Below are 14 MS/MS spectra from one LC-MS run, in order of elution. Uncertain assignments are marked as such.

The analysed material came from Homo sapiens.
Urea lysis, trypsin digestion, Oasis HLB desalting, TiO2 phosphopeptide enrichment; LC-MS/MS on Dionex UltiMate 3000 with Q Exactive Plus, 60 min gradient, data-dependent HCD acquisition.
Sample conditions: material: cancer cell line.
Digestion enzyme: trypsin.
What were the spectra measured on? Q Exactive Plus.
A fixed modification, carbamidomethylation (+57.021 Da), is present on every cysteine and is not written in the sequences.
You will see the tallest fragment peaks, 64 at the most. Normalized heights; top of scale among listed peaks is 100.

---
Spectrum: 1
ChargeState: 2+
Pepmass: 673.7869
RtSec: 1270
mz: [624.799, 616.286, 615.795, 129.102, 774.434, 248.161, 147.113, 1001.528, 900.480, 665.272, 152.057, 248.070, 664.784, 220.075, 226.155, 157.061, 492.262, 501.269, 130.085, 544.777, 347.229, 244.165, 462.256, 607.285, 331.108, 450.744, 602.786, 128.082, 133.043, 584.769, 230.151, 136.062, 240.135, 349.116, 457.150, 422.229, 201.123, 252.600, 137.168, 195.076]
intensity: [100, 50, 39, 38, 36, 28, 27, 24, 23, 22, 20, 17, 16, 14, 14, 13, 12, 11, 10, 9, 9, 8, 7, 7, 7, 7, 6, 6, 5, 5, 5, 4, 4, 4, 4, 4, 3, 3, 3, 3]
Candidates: {"CSTGS(ph)PSKDVTK": "almost certain, 99%"}
Formula: C50H88N15O24PS
Calculated mass: 1345.5585 Da
Bond coverage: 7 of 11
Organism: Homo sapiens
Assigned peaks: 129.102 y(1)-H2O, 130.085 y(1)-NH3, 133.043 a(1), 147.113 y(1), 201.123 internal VT, 220.075 a(2), 230.151 y(2)-H2O, 248.070 b(2), 248.161 y(2), 331.108 b(3)-H2O, 347.229 y(3), 349.116 b(3), 422.229 y(8)-H3PO4^2, 450.744 y(9)-H3PO4^2, 462.256 y(4), 501.269 y(10)-H3PO4^2, 544.777 y(11)-H3PO4^2, 584.769 y(11)-H2O^2, 624.799 precursor-H3PO4^2, 664.784 precursor-H2O^2, 665.272 precursor-NH3^2, 774.434 y(7), 900.480 y(9)-H3PO4, 1001.528 y(10)-H3PO4

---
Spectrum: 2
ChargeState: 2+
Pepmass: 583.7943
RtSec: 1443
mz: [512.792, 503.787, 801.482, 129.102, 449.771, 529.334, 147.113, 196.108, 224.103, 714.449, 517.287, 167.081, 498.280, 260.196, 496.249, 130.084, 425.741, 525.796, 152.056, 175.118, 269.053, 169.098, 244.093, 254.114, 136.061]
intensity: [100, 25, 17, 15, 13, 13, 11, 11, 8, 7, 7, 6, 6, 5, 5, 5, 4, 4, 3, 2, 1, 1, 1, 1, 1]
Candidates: {"TS(ph)PSGKPATLK": "more likely than not, 75%", "T(ph)SPSGKPATLK": "less likely, 25%"}
Organism: Homo sapiens
Assigned peaks for the first candidate: 129.102 y(1)-H2O, 130.084 y(1)-NH3, 147.113 y(1), 260.196 y(2), 269.053 b(2), 449.771 y(9)^2, 529.334 y(5), 714.449 y(7), 801.482 y(8)

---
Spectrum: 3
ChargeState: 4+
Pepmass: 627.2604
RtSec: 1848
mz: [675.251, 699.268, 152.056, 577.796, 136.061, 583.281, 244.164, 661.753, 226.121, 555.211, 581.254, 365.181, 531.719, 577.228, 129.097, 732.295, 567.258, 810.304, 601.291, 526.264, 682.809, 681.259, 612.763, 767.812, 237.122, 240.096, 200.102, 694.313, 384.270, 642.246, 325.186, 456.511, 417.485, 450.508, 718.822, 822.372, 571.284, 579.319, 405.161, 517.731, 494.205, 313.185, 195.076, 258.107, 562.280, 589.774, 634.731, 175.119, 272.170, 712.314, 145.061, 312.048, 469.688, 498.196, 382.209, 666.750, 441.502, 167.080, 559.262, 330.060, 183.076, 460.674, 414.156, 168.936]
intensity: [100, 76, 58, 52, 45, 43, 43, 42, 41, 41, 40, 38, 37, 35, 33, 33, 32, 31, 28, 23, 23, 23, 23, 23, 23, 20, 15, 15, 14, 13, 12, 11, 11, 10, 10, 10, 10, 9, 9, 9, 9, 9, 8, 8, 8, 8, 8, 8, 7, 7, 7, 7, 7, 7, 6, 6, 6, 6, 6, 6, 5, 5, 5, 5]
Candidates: {"QESCS(ph)PHHPQVLAQQGSGSS(ph)PK": "more likely than not, 80%", "QES(ph)CSPHHPQVLAQQGSGSS(ph)PK": "less likely, 15%"}
Organism: Homo sapiens
Assigned peaks for the first candidate: 145.061 internal GS, 200.102 internal AQ, 240.096 b(2)-H2O, 244.164 y(2), 258.107 b(2), 313.185 y(3)-H3PO4, 325.186 internal PQV, 365.181 y(8)-H3PO4^2, 405.161 y(8)-H2O^2, 456.511 b(11)^3, 469.688 y(9)-NH3^2, 494.205 b(12)^3, 498.196 y(4), 555.211 y(5), 601.291 y(7)-H3PO4, 634.731 b(10)^2, 642.246 y(6), 675.251 b(11)-H2O^2, 681.259 y(7)-H2O, 699.268 y(7), 732.295 b(12)-NH3^2, 767.812 b(13)-NH3^2, 810.304 y(8)-NH3

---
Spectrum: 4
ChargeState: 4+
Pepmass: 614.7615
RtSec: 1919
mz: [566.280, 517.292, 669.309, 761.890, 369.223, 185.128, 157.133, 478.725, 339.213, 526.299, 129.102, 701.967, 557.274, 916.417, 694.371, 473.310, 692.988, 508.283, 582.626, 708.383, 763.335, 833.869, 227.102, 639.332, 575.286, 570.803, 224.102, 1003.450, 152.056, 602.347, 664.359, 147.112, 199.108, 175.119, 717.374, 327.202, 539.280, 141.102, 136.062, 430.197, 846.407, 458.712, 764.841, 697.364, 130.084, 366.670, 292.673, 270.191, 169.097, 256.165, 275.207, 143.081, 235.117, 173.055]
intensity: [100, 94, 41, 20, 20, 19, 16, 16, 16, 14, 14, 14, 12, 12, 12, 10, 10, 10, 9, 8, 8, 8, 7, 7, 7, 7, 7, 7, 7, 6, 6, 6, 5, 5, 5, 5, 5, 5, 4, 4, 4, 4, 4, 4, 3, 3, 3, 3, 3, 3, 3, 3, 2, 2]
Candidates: {"IAAPELHKGDS(ph)DS(ph)EEDEPTKK": "highly likely, 90%"}
Formula: C96H156N26O45P2
Calculated mass: 2455.0193 Da
Bond coverage: 7 of 20
Organism: Homo sapiens
Assigned peaks: 129.102 y(1)-H2O, 130.084 y(1)-NH3, 147.112 y(1), 157.133 a(2), 185.128 b(2), 256.165 b(3), 275.207 y(2), 292.673 y(5)-H2O^2, 473.310 y(4), 602.347 y(5), 717.374 y(6)

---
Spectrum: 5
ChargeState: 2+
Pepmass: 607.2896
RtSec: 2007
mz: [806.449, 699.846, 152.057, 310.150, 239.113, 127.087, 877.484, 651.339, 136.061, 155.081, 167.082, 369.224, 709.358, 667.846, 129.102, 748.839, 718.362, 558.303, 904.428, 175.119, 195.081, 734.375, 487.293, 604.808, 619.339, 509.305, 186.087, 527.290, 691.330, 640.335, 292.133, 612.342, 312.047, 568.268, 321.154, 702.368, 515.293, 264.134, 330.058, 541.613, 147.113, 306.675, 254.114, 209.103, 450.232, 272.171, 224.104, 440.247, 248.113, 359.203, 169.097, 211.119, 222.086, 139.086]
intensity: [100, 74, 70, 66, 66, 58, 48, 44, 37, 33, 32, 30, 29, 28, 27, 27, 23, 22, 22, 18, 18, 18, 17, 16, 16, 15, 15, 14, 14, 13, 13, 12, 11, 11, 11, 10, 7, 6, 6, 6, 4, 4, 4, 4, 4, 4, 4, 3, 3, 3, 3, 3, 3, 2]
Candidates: {"THAPS(ph)ALSPPR": "about even, 50%", "THAPSALS(ph)PPR": "about even, 50%"}
Organism: Homo sapiens
Assigned peaks for the first candidate: 175.119 y(1), 211.119 a(2), 239.113 b(2), 272.171 y(2), 310.150 b(3), 369.224 y(3), 558.303 precursor-H3PO4^2, 806.449 y(8)-H3PO4, 877.484 y(9)-H3PO4, 904.428 y(8)

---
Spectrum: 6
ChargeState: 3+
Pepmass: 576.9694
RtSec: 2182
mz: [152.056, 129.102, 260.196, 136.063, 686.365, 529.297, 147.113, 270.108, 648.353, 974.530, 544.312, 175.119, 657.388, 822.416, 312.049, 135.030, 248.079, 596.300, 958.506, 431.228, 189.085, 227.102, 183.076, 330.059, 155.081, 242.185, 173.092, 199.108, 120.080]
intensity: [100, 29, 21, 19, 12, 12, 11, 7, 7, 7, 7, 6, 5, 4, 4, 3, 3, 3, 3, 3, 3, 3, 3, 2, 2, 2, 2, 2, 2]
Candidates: {"KGVEPSPS(ph)PIKPGDIK": "about even, 55%", "KGVEPS(ph)PSPIKPGDIK": "less likely, 35%"}
Organism: Homo sapiens
Assigned peaks for the first candidate: 129.102 y(1)-H2O, 147.113 y(1), 199.108 b(4)-NH3^2, 242.185 y(2)-H2O, 260.196 y(2), 270.108 internal PGD, 431.228 b(9)-H3PO4^2, 529.297 y(5), 544.312 precursor-H3PO4^3, 657.388 y(6), 686.365 b(14)-H3PO4^2, 974.530 b(10)-H3PO4

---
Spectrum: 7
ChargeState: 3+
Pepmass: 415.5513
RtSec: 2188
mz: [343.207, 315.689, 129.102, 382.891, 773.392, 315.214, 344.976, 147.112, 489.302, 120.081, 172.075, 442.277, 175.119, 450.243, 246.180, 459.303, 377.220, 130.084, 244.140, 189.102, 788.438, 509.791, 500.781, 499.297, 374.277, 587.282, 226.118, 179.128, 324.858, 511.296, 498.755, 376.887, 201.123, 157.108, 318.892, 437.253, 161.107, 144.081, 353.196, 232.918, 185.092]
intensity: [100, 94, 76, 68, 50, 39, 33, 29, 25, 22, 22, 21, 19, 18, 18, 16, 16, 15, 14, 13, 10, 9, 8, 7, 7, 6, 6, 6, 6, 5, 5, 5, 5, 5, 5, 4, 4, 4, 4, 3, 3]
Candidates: {"RSVVS(ph)FDKVK": "almost certain, 99%"}
Formula: C52H90N15O18P
Calculated mass: 1243.6326 Da
Bond coverage: 7 of 9
Organism: Homo sapiens
Assigned peaks: 120.081 imm. F, 129.102 y(1)-H2O, 130.084 y(1)-NH3, 147.112 y(1), 179.128 y(3)-NH3^2, 244.140 b(2), 246.180 y(2), 315.214 a(3), 343.207 b(3), 353.196 y(6)-H3PO4^2, 374.277 y(3), 382.891 precursor-H3PO4^3, 442.277 b(4), 489.302 y(4), 500.781 b(9)-H3PO4^2, 511.296 b(5)-H3PO4, 773.392 b(7)-H3PO4

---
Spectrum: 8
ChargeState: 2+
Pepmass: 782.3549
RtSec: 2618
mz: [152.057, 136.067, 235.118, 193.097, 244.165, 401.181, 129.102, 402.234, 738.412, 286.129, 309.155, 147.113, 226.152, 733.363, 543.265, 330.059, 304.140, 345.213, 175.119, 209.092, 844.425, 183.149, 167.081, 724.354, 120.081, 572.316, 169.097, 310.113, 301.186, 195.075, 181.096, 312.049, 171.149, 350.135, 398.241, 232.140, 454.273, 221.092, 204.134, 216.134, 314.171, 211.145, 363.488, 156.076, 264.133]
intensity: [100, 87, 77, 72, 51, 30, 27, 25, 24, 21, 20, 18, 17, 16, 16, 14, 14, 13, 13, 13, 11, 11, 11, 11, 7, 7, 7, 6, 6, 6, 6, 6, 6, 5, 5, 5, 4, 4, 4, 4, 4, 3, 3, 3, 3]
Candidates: {"HPS(ph)PCQFTIATPK": "more likely than not, 80%", "HPSPCQFT(ph)IATPK": "less likely, 10%"}
Organism: Homo sapiens
Assigned peaks for the first candidate: 120.081 imm. F, 129.102 y(1)-H2O, 147.113 y(1), 235.118 b(2), 244.165 y(2), 304.140 b(3)-H3PO4, 345.213 y(3), 398.241 y(4)-H2O, 733.363 precursor-H3PO4^2

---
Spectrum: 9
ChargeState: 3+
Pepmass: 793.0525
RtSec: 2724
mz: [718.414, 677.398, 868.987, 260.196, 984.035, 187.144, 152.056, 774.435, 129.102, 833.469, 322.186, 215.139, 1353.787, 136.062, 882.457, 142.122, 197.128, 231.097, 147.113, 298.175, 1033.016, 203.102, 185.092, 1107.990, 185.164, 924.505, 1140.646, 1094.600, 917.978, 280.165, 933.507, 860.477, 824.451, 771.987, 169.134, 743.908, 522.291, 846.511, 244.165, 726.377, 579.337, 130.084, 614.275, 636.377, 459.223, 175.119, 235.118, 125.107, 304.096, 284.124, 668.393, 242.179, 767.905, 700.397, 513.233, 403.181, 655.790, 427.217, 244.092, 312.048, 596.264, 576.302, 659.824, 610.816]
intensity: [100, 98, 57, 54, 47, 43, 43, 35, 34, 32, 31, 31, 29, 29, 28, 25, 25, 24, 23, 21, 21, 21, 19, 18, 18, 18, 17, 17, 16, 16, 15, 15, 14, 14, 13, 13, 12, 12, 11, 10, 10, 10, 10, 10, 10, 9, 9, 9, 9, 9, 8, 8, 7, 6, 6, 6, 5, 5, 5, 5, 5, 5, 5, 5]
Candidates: {"LTTEATQT(ph)PVS(ph)NKKPVFDLK": "almost certain, 98%"}
Formula: C99H167N25O38P2
Calculated mass: 2376.1379 Da
Bond coverage: 6 of 19
Organism: Homo sapiens
Assigned peaks: 129.102 y(1)-H2O, 130.084 y(1)-NH3, 147.113 y(1), 185.092 internal TT-H2O, 187.144 a(2), 197.128 b(2)-H2O, 203.102 internal TT, 215.139 b(2), 231.097 internal TE, 260.196 y(2), 298.175 b(3)-H2O, 403.181 internal TTEA, 427.217 b(4)-H2O, 459.223 internal PVFD, 522.291 y(4), 579.337 y(10)-H3PO4^2, 677.398 y(12)-H3PO4^2, 700.397 y(6)-H2O, 718.414 y(6), 767.905 y(13)-H3PO4^2, 846.511 y(7), 882.457 y(15)-H3PO4^2, 917.978 y(16)-H3PO4^2, 1033.016 y(18)-H3PO4^2, 1353.787 y(12)-H3PO4

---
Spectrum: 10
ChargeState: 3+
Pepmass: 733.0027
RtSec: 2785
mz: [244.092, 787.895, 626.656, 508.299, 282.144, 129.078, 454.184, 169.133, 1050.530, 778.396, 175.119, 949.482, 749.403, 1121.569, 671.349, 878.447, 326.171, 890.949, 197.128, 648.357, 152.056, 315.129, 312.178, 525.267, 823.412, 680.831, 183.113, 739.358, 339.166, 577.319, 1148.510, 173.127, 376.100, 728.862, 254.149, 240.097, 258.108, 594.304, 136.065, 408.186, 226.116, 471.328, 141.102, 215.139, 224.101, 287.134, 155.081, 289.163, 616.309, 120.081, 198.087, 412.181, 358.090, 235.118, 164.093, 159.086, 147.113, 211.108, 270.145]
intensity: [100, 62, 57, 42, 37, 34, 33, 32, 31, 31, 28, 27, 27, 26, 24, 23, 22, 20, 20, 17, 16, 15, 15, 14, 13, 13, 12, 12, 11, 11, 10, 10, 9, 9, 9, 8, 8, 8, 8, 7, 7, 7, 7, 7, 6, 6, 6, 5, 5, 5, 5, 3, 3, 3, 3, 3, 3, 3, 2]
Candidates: {"(pyro)-QVAGDAPVEQATAETAS(ph)PVHR": "almost certain, 99%"}
Formula: C89H142N27O36P
Calculated mass: 2195.9848 Da
Bond coverage: 7 of 20
Organism: Homo sapiens
Assigned peaks: 169.133 internal PV-CO, 175.119 y(1), 183.113 a(2), 197.128 internal PV, 211.108 b(2), 240.097 internal EQ-H2O, 244.092 internal AGD, 254.149 a(3), 258.108 internal EQ, 282.144 b(3), 289.163 y(5)-H3PO4^2, 312.178 y(2), 315.129 internal AGDA, 326.171 internal PVE, 339.166 b(4), 508.299 y(4), 525.267 internal PVEQA, 577.319 y(5)-H3PO4, 648.357 y(6)-H3PO4, 749.403 y(7)-H3PO4, 787.895 y(15)-H3PO4^2, 823.412 y(16)-H3PO4^2, 878.447 y(8)-H3PO4, 949.482 y(9)-H3PO4, 1050.530 y(10)-H3PO4, 1121.569 y(11)-H3PO4, 1148.510 y(10)

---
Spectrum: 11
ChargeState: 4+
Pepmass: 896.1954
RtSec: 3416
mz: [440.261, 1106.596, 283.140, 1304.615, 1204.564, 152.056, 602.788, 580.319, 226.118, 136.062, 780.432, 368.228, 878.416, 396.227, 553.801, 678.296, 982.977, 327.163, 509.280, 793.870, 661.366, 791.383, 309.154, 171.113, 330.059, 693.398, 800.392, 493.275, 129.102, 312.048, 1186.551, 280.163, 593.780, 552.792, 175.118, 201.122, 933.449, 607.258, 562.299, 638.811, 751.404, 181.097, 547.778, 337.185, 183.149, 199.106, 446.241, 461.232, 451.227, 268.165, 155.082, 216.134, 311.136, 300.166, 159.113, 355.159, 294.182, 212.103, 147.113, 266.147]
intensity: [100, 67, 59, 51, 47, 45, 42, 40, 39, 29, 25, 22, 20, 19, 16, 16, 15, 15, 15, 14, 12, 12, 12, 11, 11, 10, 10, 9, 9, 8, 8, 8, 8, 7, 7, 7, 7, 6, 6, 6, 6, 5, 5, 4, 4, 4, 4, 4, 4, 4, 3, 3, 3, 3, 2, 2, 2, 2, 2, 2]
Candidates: {"VSGEEELHTGPPAPQGPLSVPQGLPTQSLAS(ph)PPAR": "highly likely, 90%"}
Formula: C153H246N43O54P
Calculated mass: 3580.7563 Da
Bond coverage: 10 of 34
Organism: Homo sapiens
Assigned peaks: 155.082 internal GP, 159.113 a(2), 171.113 internal GL, 175.118 y(1), 181.097 internal PT-H2O, 199.106 internal PT, 201.122 internal LS, 216.134 a(3), 226.118 b(3)-H2O, 266.147 internal PPA, 268.165 internal GPL, 283.140 internal PQG, 309.154 internal PTQ-H2O, 327.163 internal PTQ, 355.159 b(4)-H2O, 440.261 y(4), 451.227 internal PAPQG, 493.275 internal PQGPL, 509.280 y(5)-H3PO4, 553.801 y(11)-H3PO4^2, 580.319 y(6)-H3PO4, 593.780 y(11)-H2O^2, 602.788 y(11)^2, 607.258 y(5), 678.296 y(6), 693.398 y(7)-H3PO4, 751.404 y(15)-H3PO4^2, 780.432 y(8)-H3PO4, 791.383 y(7), 793.870 b(16)^2, 800.392 y(15)^2, 878.416 y(8), 933.449 b(19)-H2O^2, 982.977 b(20)-H2O^2, 1106.596 y(11)-H3PO4, 1186.551 y(11)-H2O, 1204.564 y(11), 1304.615 b(13)

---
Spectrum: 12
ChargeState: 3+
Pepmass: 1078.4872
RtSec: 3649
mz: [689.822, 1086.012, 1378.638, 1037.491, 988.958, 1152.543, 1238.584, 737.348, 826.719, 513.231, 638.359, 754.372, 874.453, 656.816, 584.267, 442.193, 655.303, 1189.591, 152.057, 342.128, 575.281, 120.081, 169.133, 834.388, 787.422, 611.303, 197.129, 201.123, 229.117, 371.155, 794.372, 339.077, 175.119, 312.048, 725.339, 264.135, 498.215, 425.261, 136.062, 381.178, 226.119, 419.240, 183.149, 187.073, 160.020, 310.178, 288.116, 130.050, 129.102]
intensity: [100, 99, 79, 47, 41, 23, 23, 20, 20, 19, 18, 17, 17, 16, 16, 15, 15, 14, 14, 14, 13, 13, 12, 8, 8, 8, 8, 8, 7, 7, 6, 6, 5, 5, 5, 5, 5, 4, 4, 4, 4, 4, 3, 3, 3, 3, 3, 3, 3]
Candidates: {"VEPVGEDLGS(ph)PPPPADFAPEDYSSFQHIR": "highly likely, 90%"}
Formula: C142H206N35O50P
Calculated mass: 3232.4390 Da
Bond coverage: 12 of 28
Organism: Homo sapiens
Assigned peaks: 120.081 imm. F, 169.133 internal PV-CO, 175.119 y(1), 187.073 internal GE, 197.129 internal PV, 201.123 a(2), 229.117 b(2), 342.128 internal PED, 381.178 internal PPAD, 425.261 y(3), 575.281 internal PPPPAD, 611.303 b(6), 689.822 y(11)^2, 725.339 y(12)^2, 787.422 y(6), 874.453 y(7), 988.958 y(17)^2, 1037.491 y(18)^2, 1086.012 y(19)^2, 1152.543 y(9), 1378.638 y(11)

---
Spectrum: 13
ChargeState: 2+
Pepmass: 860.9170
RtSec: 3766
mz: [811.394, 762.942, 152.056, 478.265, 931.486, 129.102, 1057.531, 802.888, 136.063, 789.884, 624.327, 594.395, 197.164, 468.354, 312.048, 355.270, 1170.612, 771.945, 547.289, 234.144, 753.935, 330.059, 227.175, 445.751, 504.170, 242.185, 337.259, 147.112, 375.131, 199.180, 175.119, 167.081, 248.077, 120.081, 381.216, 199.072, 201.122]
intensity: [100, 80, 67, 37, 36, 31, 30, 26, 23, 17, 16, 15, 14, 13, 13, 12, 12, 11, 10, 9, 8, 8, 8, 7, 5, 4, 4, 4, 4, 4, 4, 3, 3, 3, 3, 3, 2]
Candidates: {"KLLLGS(ph)PSSLS(ph)PFSK": "highly likely, 90%", "KLLLGS(ph)PSS(ph)LSPFSK": "less likely, 5%"}
Formula: C72H123N17O27P2
Calculated mass: 1719.8250 Da
Bond coverage: 7 of 14
Organism: Homo sapiens
Assigned peaks for the first candidate: 120.081 imm. F, 129.102 y(1)-H2O, 147.112 y(1), 234.144 y(2), 242.185 b(2), 337.259 b(3)-H2O, 355.270 b(3), 381.216 y(3), 468.354 b(4), 478.265 y(4), 547.289 y(5)-H3PO4, 594.395 b(6)-H3PO4, 931.486 y(9)-H3PO4

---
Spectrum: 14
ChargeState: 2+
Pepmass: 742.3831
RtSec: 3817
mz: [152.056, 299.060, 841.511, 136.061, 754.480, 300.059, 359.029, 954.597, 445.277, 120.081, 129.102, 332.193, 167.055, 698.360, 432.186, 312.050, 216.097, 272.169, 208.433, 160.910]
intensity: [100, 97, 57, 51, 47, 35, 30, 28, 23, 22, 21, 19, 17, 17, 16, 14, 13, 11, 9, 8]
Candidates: {"S(ph)FSQLSPLVLGQK": "about even, 50%", "SFS(ph)QLSPLVLGQK": "about even, 40%"}
Organism: Homo sapiens
Assigned peaks for the first candidate: 120.081 imm. F, 129.102 y(1)-H2O, 332.193 y(3), 432.186 b(4)-H3PO4, 445.277 y(4), 754.480 y(7), 841.511 y(8), 954.597 y(9)